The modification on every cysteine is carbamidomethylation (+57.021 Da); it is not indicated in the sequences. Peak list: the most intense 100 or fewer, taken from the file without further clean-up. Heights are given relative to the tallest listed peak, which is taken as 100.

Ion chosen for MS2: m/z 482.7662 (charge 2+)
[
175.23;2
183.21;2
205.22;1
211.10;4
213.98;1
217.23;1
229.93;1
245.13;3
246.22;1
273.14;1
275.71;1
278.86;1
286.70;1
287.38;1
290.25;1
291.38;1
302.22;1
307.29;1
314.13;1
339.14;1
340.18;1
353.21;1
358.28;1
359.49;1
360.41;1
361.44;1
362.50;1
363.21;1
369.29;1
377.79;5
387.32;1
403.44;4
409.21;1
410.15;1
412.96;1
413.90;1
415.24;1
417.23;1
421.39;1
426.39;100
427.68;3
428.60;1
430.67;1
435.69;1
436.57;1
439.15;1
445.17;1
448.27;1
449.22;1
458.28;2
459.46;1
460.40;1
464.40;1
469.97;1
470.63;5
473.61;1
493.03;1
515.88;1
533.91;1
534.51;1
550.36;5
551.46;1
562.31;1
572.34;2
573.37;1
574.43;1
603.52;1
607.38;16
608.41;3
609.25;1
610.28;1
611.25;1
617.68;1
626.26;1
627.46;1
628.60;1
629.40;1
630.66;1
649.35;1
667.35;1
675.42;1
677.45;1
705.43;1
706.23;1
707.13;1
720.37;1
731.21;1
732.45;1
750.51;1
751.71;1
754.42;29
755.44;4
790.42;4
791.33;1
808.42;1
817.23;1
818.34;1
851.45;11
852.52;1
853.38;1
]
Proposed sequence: IPFGFIDR
ID confidence: 0.99
Other candidates: none found
Calculated monoisotopic mass: 963.5178 Da; Error: +0.0 ppm; Explained intensity: 77%; Bonds covered: 6 of 7; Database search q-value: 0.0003; Order not shown by the fragments: I6-D7
What each peak is: 175.23 y1 | 211.10 b2 | 377.79 y6²⁺ | 403.44 y3 | 426.39 y7²⁺ | 550.36 y4 | 551.46 y4 13C | 607.38 y5 | 608.41 y5 13C | 754.42 y6 | 755.44 y6 13C | 790.42 b7 | 791.33 b7 13C | 851.45 y7 | 852.52 y7 13C

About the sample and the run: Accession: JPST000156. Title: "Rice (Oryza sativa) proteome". The sample was taken from Oryza sativa. Tryptic digests of cultured rice cell proteins, optionally fractionated by SCX or IEF; nanoLC-MS/MS on an LTQ Orbitrap hybrid ion trap-orbitrap. Conditions of this sample: material: undifferentiated cultured cells; extract: tryptic digest. The proteins had been digested by trypsin. MS used: LTQ Orbitrap. Fragment m/z values are accurate only to about 0.5.